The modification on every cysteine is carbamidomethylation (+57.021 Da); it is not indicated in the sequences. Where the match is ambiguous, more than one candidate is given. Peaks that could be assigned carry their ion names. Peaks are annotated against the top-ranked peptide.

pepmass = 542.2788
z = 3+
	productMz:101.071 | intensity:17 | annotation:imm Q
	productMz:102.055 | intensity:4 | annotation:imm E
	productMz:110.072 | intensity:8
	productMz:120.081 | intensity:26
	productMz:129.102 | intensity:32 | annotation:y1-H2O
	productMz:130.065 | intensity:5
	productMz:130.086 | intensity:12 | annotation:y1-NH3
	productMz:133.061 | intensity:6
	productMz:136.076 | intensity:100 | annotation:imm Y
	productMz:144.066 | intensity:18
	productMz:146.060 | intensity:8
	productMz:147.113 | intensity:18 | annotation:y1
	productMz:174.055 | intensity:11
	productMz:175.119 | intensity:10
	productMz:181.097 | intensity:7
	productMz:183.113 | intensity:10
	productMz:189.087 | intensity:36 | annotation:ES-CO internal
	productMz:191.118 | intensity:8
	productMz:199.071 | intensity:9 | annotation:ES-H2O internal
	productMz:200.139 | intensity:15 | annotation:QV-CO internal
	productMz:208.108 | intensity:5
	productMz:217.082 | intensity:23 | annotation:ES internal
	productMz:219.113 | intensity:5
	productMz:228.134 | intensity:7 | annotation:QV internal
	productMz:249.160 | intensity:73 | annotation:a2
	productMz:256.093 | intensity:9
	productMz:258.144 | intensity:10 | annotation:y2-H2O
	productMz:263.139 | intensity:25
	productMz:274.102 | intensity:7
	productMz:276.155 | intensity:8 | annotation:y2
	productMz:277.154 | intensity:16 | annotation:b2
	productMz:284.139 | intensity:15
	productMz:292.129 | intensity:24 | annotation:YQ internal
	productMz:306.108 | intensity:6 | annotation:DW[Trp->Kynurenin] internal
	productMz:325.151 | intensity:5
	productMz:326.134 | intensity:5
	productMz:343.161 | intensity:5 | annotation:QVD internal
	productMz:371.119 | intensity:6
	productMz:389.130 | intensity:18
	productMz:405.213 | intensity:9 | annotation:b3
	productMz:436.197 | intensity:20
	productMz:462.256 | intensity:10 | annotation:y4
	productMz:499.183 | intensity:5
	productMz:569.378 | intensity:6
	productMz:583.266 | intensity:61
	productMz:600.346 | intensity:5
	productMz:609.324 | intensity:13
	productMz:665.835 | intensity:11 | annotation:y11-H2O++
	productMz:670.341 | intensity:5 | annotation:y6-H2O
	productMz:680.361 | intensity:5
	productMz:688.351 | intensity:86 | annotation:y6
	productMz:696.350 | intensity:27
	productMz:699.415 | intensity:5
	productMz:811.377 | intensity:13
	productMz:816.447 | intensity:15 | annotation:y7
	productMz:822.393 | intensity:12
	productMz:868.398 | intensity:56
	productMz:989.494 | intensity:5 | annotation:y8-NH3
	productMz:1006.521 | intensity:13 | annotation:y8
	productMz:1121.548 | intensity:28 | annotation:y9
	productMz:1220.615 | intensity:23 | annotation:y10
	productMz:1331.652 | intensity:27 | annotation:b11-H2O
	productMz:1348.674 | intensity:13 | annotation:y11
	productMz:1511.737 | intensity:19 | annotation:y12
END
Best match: LYQVDW[Trp->Kynurenin]KPESVEK
Probability: 0.90
Lower-ranked matches: none close
Calculated mass: 1623.8144 Da
Mass error: +0.1 ppm
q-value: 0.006
Residues whose order the peaks leave open: P8-E9, S10-V11

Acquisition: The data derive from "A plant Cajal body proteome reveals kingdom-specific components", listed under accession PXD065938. Organism: Nicotiana benthamiana. Sample conditions: material: leaf; extract: streptavidin-enriched biotinylated proteins; treatment: biotin labelling; method: Q Exactive HF, top7; pooled peak list. Digestion protease: trypsin. The peak lists were processed by MaxQuant, which moves fragments of known charge to their 1+ m/z.